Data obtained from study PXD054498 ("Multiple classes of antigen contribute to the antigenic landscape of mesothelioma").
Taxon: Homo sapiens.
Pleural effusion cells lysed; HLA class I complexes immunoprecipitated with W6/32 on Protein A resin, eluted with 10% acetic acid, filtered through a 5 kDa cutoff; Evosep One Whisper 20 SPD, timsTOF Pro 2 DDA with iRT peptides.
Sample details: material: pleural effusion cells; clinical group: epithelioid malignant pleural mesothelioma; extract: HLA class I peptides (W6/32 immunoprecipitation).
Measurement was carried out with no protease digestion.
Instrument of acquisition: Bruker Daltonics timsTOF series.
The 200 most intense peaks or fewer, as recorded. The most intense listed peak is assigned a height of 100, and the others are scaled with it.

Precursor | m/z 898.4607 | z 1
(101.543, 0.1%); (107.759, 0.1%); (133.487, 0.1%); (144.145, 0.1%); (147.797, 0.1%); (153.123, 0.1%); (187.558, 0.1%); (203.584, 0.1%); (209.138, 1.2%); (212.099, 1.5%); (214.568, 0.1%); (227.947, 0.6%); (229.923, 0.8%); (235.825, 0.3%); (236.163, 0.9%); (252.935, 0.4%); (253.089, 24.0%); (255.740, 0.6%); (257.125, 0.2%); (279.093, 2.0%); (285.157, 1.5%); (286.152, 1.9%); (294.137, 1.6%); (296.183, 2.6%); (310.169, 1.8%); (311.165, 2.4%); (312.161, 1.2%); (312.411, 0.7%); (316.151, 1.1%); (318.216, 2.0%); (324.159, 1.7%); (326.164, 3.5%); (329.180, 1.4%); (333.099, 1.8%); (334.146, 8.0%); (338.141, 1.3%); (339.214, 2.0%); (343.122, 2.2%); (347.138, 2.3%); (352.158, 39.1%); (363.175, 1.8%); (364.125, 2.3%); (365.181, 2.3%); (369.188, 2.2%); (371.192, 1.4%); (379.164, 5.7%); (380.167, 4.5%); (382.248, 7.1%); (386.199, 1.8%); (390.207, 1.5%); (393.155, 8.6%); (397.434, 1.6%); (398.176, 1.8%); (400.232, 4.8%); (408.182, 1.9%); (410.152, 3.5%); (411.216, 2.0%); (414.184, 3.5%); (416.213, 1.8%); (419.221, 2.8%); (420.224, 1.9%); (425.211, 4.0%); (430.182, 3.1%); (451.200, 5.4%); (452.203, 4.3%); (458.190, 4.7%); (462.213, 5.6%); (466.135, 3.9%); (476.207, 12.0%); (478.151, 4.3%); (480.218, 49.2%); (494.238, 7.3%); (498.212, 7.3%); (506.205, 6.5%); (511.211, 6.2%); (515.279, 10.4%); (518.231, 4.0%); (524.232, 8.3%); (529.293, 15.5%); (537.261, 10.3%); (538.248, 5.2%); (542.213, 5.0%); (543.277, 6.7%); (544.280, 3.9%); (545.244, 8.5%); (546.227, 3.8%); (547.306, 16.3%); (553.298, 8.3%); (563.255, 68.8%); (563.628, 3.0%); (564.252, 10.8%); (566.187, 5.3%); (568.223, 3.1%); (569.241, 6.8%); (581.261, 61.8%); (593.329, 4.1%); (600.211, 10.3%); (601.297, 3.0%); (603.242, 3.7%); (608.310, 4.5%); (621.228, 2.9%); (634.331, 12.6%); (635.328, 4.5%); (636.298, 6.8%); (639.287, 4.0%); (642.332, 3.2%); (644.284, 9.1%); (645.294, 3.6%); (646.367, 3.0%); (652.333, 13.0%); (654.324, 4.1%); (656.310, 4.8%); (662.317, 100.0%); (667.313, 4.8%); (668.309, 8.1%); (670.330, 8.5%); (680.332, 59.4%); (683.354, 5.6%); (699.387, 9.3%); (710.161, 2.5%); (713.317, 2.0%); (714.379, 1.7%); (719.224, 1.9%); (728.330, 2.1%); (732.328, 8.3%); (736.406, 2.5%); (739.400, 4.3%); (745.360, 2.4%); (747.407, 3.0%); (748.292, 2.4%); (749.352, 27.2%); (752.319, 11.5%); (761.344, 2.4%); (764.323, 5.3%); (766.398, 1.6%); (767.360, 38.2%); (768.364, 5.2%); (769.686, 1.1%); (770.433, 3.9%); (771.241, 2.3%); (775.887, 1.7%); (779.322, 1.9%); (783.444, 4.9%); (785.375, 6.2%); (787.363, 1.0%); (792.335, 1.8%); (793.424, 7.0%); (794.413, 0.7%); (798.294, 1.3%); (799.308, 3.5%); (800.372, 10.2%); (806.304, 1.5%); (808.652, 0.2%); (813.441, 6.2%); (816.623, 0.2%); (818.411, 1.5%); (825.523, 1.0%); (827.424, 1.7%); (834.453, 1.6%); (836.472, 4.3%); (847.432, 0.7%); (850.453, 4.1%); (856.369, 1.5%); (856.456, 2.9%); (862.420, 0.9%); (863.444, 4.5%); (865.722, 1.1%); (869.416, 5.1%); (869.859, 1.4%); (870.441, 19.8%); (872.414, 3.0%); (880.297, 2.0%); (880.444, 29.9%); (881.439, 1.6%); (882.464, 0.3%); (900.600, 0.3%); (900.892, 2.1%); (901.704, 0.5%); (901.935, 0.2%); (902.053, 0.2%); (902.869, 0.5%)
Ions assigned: [(253.09, "b2"), (311.17, "int VQT-H2O"), (324.16, "a3"), (329.18, "int VQT"), (352.16, "b3"), (416.21, "int QTVS"), (462.21, "b4-H2O"), (480.22, "b4"), (529.29, "y5-H2O"), (547.31, "y5"), (563.26, "b5-H2O"), (564.25, "b5-H2O isotope"), (581.26, "b5"), (646.37, "y6"), (652.33, "a6"), (662.32, "b6-H2O"), (680.33, "b6"), (749.35, "b7-H2O"), (766.40, "y7-NH3"), (767.36, "b7"), (768.36, "b7 isotope"), (783.44, "y7"), (880.44, "parent-H2O"), (881.44, "parent-H2O isotope")]
Call: DHVQTVSL
Certainty: very strong, 99%
Could also be: none found
Mods: none | Precursor error: -2.4 ppm | Explained intensity: 51% | From protein: Mitochondrial tRNA methylthiotransferase CDK5RAP1 (CDK5RAP1, Q96SZ6) | Residues the ladder does not order: none